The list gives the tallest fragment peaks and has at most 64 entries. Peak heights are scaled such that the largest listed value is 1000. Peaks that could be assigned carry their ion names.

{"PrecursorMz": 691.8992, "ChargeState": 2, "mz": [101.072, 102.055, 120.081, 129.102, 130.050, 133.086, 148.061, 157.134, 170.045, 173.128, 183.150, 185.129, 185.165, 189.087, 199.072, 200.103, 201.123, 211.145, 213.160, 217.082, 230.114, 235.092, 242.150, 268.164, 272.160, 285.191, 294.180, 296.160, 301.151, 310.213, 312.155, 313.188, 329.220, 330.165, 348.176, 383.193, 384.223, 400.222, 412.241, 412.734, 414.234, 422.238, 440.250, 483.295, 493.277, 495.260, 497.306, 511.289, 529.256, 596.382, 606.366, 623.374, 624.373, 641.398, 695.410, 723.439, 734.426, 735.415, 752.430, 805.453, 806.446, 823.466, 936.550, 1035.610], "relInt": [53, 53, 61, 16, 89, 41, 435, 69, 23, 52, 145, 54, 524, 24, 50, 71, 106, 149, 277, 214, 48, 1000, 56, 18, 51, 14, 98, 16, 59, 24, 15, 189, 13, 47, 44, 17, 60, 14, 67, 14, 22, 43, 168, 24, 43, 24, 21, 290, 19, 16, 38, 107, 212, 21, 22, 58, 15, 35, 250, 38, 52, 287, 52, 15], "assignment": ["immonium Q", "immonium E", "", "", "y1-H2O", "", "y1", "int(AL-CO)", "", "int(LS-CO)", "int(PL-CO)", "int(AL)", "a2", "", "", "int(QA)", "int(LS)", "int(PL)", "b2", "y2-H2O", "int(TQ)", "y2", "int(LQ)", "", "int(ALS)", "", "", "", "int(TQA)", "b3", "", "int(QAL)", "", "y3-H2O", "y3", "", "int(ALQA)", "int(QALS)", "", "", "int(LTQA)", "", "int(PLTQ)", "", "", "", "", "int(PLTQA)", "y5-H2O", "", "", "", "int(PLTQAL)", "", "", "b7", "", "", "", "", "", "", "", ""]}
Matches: {"IVPLTQALQALSE": "very high, 99%"}
Modified residues: none | Elemental formula: C62H107N15O20 | Precursor error: +1.6 ppm | Protein match: DUF4045 domain-containing protein (BJF96_g3335, A0A2J8DXA4) | Residues: 1509-1521 | Protein's organism: Verticillium dahliae | Precursor neutral mass: 1381.784 Da | Order not shown by the fragments: I1-V2, L4-A7, L8-A10

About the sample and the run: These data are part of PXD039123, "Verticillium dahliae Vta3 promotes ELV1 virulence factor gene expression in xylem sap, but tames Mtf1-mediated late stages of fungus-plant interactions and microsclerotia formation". Sample organism: Verticillium dahliae JR2. Recorded for this sample: strain: JR2; material: mycelium; medium: potato dextrose medium; time: 5 days growth; extract: GFP-Trap pull-down eluate. The protease here was trypsin. The peptides were measured on Q Exactive HF. Fragment m/z values are singly charged equivalents where a charge could be assigned, and as recorded otherwise.